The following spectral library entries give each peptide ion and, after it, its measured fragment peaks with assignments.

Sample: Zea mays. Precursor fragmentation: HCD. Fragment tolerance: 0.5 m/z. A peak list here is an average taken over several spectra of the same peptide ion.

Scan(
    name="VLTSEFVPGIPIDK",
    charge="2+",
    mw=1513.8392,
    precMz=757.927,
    ms2=[(129.4, 59), (171.1, 62), (183.2, 58), (185.2, 291, "a(2)"), (199.2, 75), (213.2, 211, "b(2)"), (238.2, 108), (256.2, 213), (262.2, 180, "y(2)"), (268.2, 66), (300.2, 94), (314.3, 63, "b(3)"), (318.2, 67), (326.2, 130), (327.3, 148), (328.3, 61), (355.2, 123), (364.2, 78), (447.3, 59), (454.3, 67, "y(4)-H2O"), (465.3, 75), (472.4, 946, "y(4)"), (473.3, 167, "y(4) 13C"), (564.4, 79), (593.5, 116), (649.4, 66, "a(6)"), (659.5, 81, "b(6)-H2O"), (739.5, 999, "y(7)"), (740.5, 300, "y(7) 13C"), (838.6, 147, "y(8)"), (932.6, 327), (933.6, 551), (934.6, 197), (985.6, 145, "y(9)"), (986.7, 74, "y(9) 13C"), (1032.6, 57), (1190.7, 60), (1201.7, 79, "y(11)"), (1287.7, 77), (1302.7, 92, "y(12)")]
)
Certainty: high, 99%